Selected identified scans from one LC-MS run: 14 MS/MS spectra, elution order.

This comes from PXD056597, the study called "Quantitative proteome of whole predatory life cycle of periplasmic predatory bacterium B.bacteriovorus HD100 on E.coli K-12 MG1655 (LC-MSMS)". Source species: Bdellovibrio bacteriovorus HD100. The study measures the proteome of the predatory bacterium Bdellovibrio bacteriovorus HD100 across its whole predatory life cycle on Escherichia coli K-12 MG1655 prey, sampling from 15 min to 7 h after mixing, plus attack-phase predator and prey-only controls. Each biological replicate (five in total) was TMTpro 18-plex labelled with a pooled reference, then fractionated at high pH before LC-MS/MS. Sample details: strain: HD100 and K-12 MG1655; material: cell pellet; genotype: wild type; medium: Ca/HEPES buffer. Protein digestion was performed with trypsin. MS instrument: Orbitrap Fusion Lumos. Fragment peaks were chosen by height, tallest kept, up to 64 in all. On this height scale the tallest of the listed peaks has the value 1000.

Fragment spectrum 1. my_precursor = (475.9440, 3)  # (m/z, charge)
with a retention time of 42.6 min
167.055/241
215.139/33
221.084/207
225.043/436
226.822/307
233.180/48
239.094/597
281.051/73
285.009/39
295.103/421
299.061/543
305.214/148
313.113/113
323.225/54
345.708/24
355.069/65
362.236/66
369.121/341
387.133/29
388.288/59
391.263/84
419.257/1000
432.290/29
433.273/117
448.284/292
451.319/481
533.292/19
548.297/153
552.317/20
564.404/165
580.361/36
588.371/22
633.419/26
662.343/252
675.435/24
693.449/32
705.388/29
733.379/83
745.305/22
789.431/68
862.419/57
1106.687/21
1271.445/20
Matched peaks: y1 451.319, y2 564.404, y3 693.449, b1 362.236, b2 433.273, b3 548.297, b4 662.343, b5 733.379, b6 862.419, y3-H2O 675.435, a5 705.388, intact tag 305.214
Candidates, best first: {"[TMTpro]-GADNAEIK[TMTpro]": "99%"}
Modifications: a TMTpro tag on the N-terminus and a TMTpro tag on K8
Precursor error: -1.3 ppm
Protein: Adventurous gliding motility protein U (agmU, Q6MMZ1)

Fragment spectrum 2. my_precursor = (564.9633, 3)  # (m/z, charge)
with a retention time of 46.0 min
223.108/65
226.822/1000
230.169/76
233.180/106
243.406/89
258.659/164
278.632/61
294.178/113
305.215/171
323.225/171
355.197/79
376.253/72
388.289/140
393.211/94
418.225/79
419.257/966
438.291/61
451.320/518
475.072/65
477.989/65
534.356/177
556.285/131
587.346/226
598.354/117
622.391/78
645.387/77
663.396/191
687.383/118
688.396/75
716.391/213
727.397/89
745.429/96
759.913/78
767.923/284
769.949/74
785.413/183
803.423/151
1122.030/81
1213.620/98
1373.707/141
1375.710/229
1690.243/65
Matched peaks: y1 451.320, y2 598.354, y3 727.397, b1 419.257, b3 587.346, b4 716.391, b5 803.423, y2-CH4SO 534.356, y3-CH4SO 663.396, y3-H2O++ 355.197, b5-H2O 785.413, a4 688.396, intact tag 305.215
Candidates, best first: {"[TMTpro]-NPAESYEM[Oxidation]K[TMTpro]": "99%"}
Modifications: a TMTpro tag on the N-terminus, oxidation on M8 and a TMTpro tag on K9
Precursor error: -0.3 ppm
Protein: Uncharacterized protein TP-0789 domain-containing protein (Bd3159, Q6MIJ7)

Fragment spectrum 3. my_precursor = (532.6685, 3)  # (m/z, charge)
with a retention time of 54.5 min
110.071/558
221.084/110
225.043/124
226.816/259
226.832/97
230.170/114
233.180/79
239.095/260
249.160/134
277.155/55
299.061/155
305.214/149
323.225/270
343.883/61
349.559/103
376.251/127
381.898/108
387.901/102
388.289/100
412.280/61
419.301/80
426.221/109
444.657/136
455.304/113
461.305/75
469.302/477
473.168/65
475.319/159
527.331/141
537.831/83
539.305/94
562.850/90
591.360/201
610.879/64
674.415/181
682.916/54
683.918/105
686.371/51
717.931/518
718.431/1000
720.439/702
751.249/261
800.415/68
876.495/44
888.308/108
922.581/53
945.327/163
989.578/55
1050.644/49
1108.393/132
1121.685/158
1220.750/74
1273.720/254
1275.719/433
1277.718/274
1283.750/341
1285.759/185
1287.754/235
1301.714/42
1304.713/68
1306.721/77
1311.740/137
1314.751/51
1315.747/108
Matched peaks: y5 922.581, y6 1050.644, y7 1121.685, y8 1220.750, y8++ 610.879, b1 376.251, b2 475.319, b4 674.415, b6 876.495, b7 989.578, intact tag 305.214
Candidates, best first: {"[TMTpro]-AVAQMALK[TMTpro]R": "90%"}
Modifications: a TMTpro tag on the N-terminus and a TMTpro tag on K8
Precursor error: -0.1 ppm
Protein: ATP-dependent Clp protease ATP-binding subunit ClpX (clpX, Q6MH12)

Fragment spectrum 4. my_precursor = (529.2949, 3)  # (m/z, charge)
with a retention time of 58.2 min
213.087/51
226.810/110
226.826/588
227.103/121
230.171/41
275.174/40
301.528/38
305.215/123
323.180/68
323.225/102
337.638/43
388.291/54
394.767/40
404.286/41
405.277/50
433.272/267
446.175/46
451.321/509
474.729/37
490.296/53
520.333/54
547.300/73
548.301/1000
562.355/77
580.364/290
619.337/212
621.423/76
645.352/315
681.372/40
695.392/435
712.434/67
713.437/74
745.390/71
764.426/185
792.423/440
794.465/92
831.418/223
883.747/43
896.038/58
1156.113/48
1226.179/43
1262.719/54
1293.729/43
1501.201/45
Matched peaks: y1 451.321, y2 580.364, y3 695.392, y4 794.465, b1 433.272, b2 548.301, b3 645.352, b4 792.423, y2-H2O 562.355, a1 405.277, a4 764.426, internal DP 213.087, intact tag 305.215
Candidates, best first: {"[TMTpro]-QDPFVDEK[TMTpro]": "99%"}
Modifications: a TMTpro tag on the N-terminus and a TMTpro tag on K8
Precursor error: -1.0 ppm
Protein: Putative TPR domain protein (Bd0123, Q6MRG2)

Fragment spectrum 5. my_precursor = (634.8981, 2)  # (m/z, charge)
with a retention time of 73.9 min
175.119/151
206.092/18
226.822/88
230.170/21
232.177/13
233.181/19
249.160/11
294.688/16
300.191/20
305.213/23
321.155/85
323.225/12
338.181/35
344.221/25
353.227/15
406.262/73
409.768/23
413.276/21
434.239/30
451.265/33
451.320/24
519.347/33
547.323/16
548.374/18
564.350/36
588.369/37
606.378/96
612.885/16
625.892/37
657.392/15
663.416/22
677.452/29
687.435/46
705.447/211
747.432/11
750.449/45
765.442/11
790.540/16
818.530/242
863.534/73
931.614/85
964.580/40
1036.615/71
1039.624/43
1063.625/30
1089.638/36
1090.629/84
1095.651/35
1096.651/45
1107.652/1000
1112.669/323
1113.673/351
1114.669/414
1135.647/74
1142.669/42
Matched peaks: y1 175.119, y2 338.181, y3 451.265, y4 564.350, y5 663.416, y6 750.449, y7 863.534, b1 406.262, b2 519.347, b3 606.378, b4 705.447, b5 818.530, b6 931.614, y2-NH3 321.155, y3-NH3 434.239, y4-NH3 547.323, b3-H2O 588.369, b4-H2O 687.435, a4 677.452, a5 790.540, parent-H2O++ 625.892, internal ISV 300.191, internal ISVL 413.276, intact tag 305.213
Candidates, best first: {"[TMTpro]-TISVLIYR": "99%"}
Modifications: a TMTpro tag on the N-terminus
Precursor error: -0.6 ppm
Protein: Small ribosomal subunit protein uS17 (rpsQ, Q6MJ23)

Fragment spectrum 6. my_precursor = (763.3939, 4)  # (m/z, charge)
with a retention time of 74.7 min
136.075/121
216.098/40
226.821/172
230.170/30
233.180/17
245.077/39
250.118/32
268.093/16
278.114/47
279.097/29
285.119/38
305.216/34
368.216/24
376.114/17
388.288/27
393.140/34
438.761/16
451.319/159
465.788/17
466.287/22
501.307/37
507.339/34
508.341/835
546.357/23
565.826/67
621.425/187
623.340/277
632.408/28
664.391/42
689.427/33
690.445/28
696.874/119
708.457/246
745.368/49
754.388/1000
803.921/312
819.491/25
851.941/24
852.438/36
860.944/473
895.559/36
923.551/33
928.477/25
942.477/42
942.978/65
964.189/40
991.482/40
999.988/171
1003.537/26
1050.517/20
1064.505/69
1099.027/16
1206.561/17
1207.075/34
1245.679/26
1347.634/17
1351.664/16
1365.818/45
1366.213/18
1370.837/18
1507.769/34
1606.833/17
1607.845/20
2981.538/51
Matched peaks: y1 451.319, y2 508.341, y3 621.425, y4 708.457, y6 923.551, b3 689.427, b5++ 465.788, b6++ 501.307, b7++ 565.826, b8 1245.679, b8++ 623.340, b9++ 696.874, b10 1507.769, b10++ 754.388, b11 1606.833, b11++ 803.921, b12++ 860.944, b13++ 942.477, b14++ 999.988, b15++ 1064.505, y4-H2O 690.445, y5-NH3 819.491, b12-H2O++ 851.941, b12-NH3++ 852.438, b14-NH3++ 991.482, b16-H2O++ 1099.027, b18-H2O++ 1206.561, internal SQ 216.098, internal ED 245.077, internal NY-CO 250.118, internal NY 278.114, internal YD 279.097, internal NYD 393.140, Imm-Y 136.075, intact tag 305.216, b13++ isotope 942.978, b11 isotope 1607.845
Candidates, best first: {"[TMTpro]-LRDQLAEDFDVNYDESQSIGK[TMTpro]": "99%"}
Modifications: a TMTpro tag on the N-terminus and a TMTpro tag on K21
Precursor error: -0.8 ppm
Protein: Glycine--tRNA ligase (glyQS, Q6MNT9)

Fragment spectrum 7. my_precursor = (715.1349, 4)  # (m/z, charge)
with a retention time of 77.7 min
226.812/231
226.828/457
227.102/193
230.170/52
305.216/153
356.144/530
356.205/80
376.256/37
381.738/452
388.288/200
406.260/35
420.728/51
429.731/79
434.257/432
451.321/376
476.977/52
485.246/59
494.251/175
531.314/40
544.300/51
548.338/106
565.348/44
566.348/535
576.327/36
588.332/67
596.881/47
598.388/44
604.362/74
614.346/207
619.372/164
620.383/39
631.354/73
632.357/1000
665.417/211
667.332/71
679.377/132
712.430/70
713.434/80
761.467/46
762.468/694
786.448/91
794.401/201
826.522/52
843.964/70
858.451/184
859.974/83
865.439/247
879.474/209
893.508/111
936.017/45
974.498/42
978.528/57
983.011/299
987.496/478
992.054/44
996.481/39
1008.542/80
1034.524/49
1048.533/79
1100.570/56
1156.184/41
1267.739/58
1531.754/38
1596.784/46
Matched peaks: y1 451.321, y2 566.348, y3 665.417, y4 762.468, y4++ 381.738, y5 893.508, y6 1008.542, y8++ 786.448, y9++ 843.964, y10++ 879.474, y11++ 936.017, b1 434.257, b2 531.314, b3 632.357, b5 858.451, b6 987.496, b7 1100.570, b10++ 859.974, b12++ 983.011, b13++ 1048.533, y2-H2O 548.338, b3-H2O 614.346, b12-NH3++ 974.498, a1 406.260, a3 604.362, internal PE 227.102, internal PEE 356.144, internal ADK[TMTpro] 619.372, internal PTPEEI 667.332, internal DK[TMTpro]M 679.377, internal DK[TMTpro]MD 794.401, intact tag 305.216
Candidates, best first: {"[TMTpro]-EPTPEEIADK[TMTpro]MDMPVDK[TMTpro]": "99%"}
Modifications: a TMTpro tag on the N-terminus, a TMTpro tag on K10 and a TMTpro tag on K17
Precursor error: +1.2 ppm
Protein: RNA polymerase sigma factor SigA (rpoD, Q6MR57)

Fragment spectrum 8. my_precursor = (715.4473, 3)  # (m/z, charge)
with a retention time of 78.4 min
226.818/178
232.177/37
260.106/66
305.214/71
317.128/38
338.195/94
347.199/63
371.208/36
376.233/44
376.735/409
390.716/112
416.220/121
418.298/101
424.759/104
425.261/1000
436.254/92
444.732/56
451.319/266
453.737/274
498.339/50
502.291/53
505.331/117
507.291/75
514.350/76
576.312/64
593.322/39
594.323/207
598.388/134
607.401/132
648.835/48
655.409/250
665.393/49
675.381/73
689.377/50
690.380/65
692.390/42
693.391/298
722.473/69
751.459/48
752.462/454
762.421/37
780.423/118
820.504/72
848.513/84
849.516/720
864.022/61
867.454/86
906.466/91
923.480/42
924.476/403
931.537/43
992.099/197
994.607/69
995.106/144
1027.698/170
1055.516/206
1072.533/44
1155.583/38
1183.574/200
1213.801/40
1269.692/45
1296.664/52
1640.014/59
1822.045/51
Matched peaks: y4 498.339, y6 1027.698, y6++ 514.350, y8 1213.801, y8++ 607.401, y12 1640.014, y12++ 820.504, y13++ 864.022, b1 418.298, b2 505.331, b6 931.537, intact tag 305.214
Candidates, best first: {"[TMTpro]-LSPLTDSVPK[TMTpro]PLLR": "90%"}
Modifications: a TMTpro tag on the N-terminus and a TMTpro tag on K10
Precursor error: -1.2 ppm
Protein: Mannose-1-phosphate guanyltransferase (Bd1685, Q6MME9)
Likely co-fragmented peptide: [TMTpro]-MASVSSGMQLPPGFK[TMTpro] [z=3] - y1 451.319, b2 507.291, b3 594.323, y2 598.388, y3 655.409, b4 693.391, y4 752.462, b5 780.423, y5 849.516, b6 867.454, b7 924.476, b8 1055.516, b9 1183.574, b10 1296.664

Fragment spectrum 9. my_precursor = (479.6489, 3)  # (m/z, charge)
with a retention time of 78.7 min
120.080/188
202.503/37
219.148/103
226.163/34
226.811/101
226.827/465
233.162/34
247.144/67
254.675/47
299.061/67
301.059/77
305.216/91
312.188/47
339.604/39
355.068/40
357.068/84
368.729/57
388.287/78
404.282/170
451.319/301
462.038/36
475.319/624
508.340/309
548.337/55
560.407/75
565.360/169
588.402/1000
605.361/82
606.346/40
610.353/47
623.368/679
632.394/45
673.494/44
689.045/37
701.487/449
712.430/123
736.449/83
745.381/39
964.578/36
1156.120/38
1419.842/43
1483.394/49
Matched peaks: y1 451.319, y1++ 226.163, y3 623.368, y3++ 312.188, y4 736.449, y4++ 368.729, b1 475.319, b2 588.402, b3 701.487, y2-H2O 548.337, y3-H2O 605.361, y3-NH3 606.346, a2 560.407, a3 673.494, intact tag 305.216
Candidates, best first: {"[Acetyl]-K[TMTpro]LIIGDK[TMTpro]": "95%"}
Modifications: acetylation on the N-terminus, a TMTpro tag on K1 and a TMTpro tag on K7
Precursor error: -0.7 ppm

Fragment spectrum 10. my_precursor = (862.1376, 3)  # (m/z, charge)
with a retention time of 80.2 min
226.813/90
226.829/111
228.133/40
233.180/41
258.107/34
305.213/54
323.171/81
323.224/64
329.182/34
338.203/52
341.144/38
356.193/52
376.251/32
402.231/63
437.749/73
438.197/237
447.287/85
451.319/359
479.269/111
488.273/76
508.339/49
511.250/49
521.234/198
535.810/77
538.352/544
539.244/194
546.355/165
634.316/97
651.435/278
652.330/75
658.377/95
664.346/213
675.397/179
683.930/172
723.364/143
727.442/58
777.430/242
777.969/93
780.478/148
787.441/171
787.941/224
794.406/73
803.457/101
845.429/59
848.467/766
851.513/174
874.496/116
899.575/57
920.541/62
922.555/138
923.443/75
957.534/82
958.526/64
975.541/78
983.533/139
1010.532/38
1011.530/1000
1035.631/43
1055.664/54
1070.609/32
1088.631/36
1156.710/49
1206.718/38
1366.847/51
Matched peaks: y1 451.319, y2 538.352, y3 651.435, y4 780.478, y5 851.513, y6 922.555, y7 1035.631, y12++ 787.441, b3 664.346, b4 777.430, b5 848.467, b6 1011.530, a6 983.533, internal PPQ 323.171, internal PQD 341.144, internal PPQD 438.197, internal PPQDT 539.244, internal PPQDTL 652.330, intact tag 305.213, y12++ isotope 787.941
Candidates, best first: {"[TMTpro]-TEELAYPPQDTLAAELSK[TMTpro]": "99%"}
Modifications: a TMTpro tag on the N-terminus and a TMTpro tag on K18
Precursor error: -0.7 ppm
Protein: Putative transcriptional regulator (Bd3060, Q6MIT8)

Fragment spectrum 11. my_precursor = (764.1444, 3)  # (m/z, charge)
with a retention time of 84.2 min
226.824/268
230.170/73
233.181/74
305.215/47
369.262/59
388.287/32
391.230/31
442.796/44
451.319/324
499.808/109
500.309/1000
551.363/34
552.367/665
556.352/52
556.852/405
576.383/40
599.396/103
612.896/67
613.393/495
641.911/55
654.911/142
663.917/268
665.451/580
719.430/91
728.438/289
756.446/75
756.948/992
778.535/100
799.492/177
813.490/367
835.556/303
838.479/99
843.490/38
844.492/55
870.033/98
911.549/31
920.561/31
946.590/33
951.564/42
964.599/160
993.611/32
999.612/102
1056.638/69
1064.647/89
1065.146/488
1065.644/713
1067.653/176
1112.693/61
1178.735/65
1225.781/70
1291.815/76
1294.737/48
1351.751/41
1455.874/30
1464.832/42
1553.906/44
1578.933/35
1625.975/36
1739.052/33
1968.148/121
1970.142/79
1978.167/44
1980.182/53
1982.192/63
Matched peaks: y1 451.319, y2 552.367, y3 665.451, y4 778.535, y5 835.556, y6 964.599, y7 1065.644, y8 1178.735, y9 1291.815, y11 1553.906, b1++ 369.262, b2++ 442.796, b3 999.612, b3++ 500.309, b4 1112.693, b4++ 556.852, b5 1225.781, b5++ 613.393, b6++ 663.917, b7 1455.874, b7++ 728.438, b8++ 756.948, b9 1625.975, b9++ 813.490, b10 1739.052, b10++ 870.033, b11++ 920.561, y6-H2O 946.590, b6-H2O++ 654.911, b7-H2O++ 719.430, b11-H2O++ 911.549, intact tag 305.215
Candidates, best first: {"[TMTpro]-K[TMTpro]FDILTEGIITK[TMTpro]": "99%"}
Modifications: a TMTpro tag on the N-terminus, a TMTpro tag on K1 and a TMTpro tag on K12
Precursor error: -0.7 ppm
Protein: 2-methylcitrate dehydratase (Bd2500, Q6MKA6)

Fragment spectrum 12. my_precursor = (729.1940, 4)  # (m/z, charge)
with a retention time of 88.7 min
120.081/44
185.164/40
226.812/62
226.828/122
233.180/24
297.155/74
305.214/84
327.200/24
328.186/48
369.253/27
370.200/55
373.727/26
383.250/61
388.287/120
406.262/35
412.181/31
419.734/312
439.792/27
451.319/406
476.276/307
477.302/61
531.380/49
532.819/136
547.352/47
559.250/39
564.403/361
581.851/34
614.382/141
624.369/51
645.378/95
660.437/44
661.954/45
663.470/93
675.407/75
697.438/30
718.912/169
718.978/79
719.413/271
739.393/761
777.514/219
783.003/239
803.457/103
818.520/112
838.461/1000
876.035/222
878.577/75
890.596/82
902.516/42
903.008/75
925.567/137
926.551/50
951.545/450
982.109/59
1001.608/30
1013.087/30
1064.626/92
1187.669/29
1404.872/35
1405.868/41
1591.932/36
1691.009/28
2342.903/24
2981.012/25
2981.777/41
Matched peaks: y1 451.319, y2 564.403, y3 663.470, y4 777.514, y5 890.596, y6++ 661.954, y7++ 718.978, y9++ 783.003, y10++ 818.520, y11++ 876.035, y12++ 925.567, y13++ 982.109, b1 406.262, b2 477.302, b3 624.369, b4 739.393, b5 838.461, b6 951.545, b7 1064.626, internal INV 327.200, internal DVI 328.186, internal NK[TMTpro] 547.352, internal NK[TMTpro]I 660.437, internal GANK[TMTpro] 675.407, Imm-F 120.081, intact tag 305.214
Candidates, best first: {"[TMTpro]-TAFDVILVDAGANK[TMTpro]INVIK[TMTpro]": "99%"}
Modifications: a TMTpro tag on the N-terminus, a TMTpro tag on K14 and a TMTpro tag on K19
Precursor error: -1.8 ppm
Protein: Large ribosomal subunit protein bL12 (rplL, Q6MJ06)

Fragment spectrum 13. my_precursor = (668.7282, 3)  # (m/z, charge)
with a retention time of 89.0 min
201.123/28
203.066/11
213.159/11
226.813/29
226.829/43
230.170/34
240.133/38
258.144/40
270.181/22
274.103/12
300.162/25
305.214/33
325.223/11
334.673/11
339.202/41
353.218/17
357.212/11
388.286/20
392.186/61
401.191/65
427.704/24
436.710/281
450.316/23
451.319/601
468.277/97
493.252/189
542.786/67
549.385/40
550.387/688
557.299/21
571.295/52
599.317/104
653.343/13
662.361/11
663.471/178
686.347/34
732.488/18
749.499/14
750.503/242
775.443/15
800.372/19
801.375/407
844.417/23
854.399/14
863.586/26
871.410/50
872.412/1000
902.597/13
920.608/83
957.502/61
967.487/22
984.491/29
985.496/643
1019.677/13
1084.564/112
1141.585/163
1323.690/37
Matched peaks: y1 451.319, y2 550.387, y3 663.471, y4 750.503, y5 863.586, y6 920.608, y7 1019.677, b1 468.277, b2 599.317, b3 686.347, b4 801.375, b5 872.412, b6 985.496, b7 1084.564, b8 1141.585, y4-H2O 732.488, y6-H2O 902.597, b5-H2O 854.399, b6-H2O 967.487, b10-H2O 1323.690, a5 844.417, a6 957.502, internal LS 201.123, internal SD 203.066, internal LV 213.159, internal GLS-H2O 240.133, internal GLS 258.144, internal LVG 270.181, internal SDA 274.103, internal VGLS 357.212, intact tag 305.214
Candidates, best first: {"[TMTpro]-YMSDALVGLSLVK[TMTpro]": "99%"}
Modifications: a TMTpro tag on the N-terminus and a TMTpro tag on K13
Precursor error: +0.3 ppm
Protein: Uncharacterized protein (Bd2356, Q6MKN2)

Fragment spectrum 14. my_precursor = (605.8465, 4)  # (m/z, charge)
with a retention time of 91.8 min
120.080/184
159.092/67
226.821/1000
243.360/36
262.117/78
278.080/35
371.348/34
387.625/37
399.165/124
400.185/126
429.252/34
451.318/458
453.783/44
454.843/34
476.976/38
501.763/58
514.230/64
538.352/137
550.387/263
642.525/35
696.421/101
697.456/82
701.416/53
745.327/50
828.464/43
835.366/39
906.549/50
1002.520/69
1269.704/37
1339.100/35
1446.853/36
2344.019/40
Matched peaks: y1 451.318, y2 538.352, y4 696.421, y6 906.549, y6++ 453.783, b4 701.416, b6 1002.520, internal DPW 399.165, Imm-W 159.092
Candidates, best first: {"[TMTpro]-ALDPWDLLAQSPISASK[TMTpro]": "90%"}
Modifications: a TMTpro tag on the N-terminus and a TMTpro tag on K17
Precursor error: -1.6 ppm
Protein: YusX protein (yusX, Q6MHE7)